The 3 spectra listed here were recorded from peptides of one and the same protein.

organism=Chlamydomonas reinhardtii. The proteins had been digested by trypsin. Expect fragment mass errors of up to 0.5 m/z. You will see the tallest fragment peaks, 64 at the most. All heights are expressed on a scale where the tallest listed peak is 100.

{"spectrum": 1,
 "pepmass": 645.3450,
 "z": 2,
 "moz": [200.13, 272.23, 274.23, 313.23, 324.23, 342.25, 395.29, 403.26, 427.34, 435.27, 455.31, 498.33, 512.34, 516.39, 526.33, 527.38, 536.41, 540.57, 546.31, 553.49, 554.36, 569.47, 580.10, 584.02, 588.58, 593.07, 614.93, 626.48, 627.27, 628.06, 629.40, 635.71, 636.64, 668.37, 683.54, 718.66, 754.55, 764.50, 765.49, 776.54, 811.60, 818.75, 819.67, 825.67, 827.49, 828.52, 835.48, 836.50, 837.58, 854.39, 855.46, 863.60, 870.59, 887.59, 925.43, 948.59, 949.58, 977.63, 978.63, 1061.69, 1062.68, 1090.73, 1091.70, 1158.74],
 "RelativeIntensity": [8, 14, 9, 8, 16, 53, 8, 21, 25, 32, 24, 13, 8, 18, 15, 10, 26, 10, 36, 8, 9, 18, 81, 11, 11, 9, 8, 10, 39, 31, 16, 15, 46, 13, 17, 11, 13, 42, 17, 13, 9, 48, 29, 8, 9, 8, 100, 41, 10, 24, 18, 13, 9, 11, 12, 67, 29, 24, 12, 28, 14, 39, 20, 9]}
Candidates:
#1 MPIIADLTYPR, probability 99%
Peak assignments: y2 +PR at 272.23, y3 +Y at 435.27, y4 +T at 536.41, y6 +DL at 764.50, y7 +A at 835.48, y8 +I at 948.59, y9 +I at 1061.69, y10 +P at 1158.74, y10++ at 580.10, b3 +MPI at 342.25, b4 +I at 455.31, b5 +A at 526.33, b7 +DL at 754.55, b3-H2O at 324.23, a4 at 427.34, a5 at 498.33, a8 at 827.49, prec-H2O++ at 636.64, y6 isotope at 765.49, y7 isotope at 836.50, y8 isotope at 949.58, y9 isotope at 1062.68

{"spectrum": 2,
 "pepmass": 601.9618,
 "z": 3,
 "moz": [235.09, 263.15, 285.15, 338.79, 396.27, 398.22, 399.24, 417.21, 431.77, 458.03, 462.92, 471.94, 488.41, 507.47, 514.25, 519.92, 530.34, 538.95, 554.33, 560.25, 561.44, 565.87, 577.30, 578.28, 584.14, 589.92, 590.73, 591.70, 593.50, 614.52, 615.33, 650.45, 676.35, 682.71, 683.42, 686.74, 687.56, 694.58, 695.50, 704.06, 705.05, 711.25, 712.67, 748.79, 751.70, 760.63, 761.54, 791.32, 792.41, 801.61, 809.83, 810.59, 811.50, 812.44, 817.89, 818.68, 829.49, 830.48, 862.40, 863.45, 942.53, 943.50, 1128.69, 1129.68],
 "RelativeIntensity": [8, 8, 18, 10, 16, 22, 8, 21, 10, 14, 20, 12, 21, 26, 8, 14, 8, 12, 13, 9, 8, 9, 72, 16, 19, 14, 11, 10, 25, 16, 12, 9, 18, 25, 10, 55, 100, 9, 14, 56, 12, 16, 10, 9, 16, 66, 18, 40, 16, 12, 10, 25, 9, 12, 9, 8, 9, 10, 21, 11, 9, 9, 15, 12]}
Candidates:
#1 ANVIGC[Carbamidomethyl]LTLADVC[Carbamidomethyl]NQR, probability 99%
Peak assignments: y3 +NQR at 417.21, y4 +C[Carbamidomethyl] at 577.30, y5 +V at 676.35, y5++ at 338.79, y6 +D at 791.32, y6++ at 396.27, y7 +A at 862.40, y7++ at 431.77, y8++ +L at 488.41, y9++ +T at 538.95, y12++ +GC[Carbamidomethyl]L at 704.06, y13++ +I at 760.63, y14++ +V at 809.83, b3 +ANV at 285.15, b4 +I at 398.22, b8 at 829.49, b9 +L at 942.53, b9++ at 471.94, b10++ +A at 507.47, b11 +D at 1128.69, b12++ +V at 614.52, b13++ +C[Carbamidomethyl] at 694.58, y4-NH3 at 560.25, b9-H2O++ at 462.92, y4 isotope at 578.28, y6 isotope at 792.41, y7 isotope at 863.45, b11 isotope at 1129.68

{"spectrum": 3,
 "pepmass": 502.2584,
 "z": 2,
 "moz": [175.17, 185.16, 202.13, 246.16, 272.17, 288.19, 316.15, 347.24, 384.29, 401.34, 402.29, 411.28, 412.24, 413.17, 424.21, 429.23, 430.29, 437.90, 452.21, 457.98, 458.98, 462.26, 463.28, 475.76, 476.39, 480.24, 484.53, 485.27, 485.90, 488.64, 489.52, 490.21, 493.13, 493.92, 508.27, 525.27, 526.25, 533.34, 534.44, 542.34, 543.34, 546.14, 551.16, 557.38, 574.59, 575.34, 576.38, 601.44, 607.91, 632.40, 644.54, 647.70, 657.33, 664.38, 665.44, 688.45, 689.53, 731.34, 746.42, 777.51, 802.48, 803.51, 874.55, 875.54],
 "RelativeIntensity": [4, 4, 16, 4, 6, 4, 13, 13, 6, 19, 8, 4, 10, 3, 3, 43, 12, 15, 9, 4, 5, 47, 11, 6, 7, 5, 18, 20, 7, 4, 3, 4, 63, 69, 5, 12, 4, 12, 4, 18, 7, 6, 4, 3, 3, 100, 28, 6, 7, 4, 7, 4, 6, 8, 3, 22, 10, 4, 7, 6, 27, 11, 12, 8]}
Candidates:
#1 SNNLLDTAR, probability 99%
Peak assignments: y1 +R at 175.17, y2 +A at 246.16, y3 +T at 347.24, y4 +D at 462.26, y5 +L at 575.34, y6 +L at 688.45, y7 +N at 802.48, b2 +SN at 202.13, b3 +N at 316.15, b4 +L at 429.23, b5 +L at 542.34, b6 +D at 657.33, y5-H2O at 557.38, b2-NH3 at 185.16, b4-H2O at 411.28, b4-NH3 at 412.24, b5-NH3 at 525.27, prec-H2O++ at 493.13, b4-NH3 isotope at 413.17, b4 isotope at 430.29, y4 isotope at 463.28, b5-NH3 isotope at 526.25, b5 isotope at 543.34, y5 isotope at 576.38, y6 isotope at 689.53, y7 isotope at 803.51

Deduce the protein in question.
NAD-dependent epimerase/dehydratase (EZY22, A2PZD2).

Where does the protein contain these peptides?
ANVIGCLTLADVCNQR (88-103), MPIIADLTYPR (167-177), SNNLLDTAR (262-270).

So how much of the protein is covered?
Covered: 36 of 310 residues = 12%.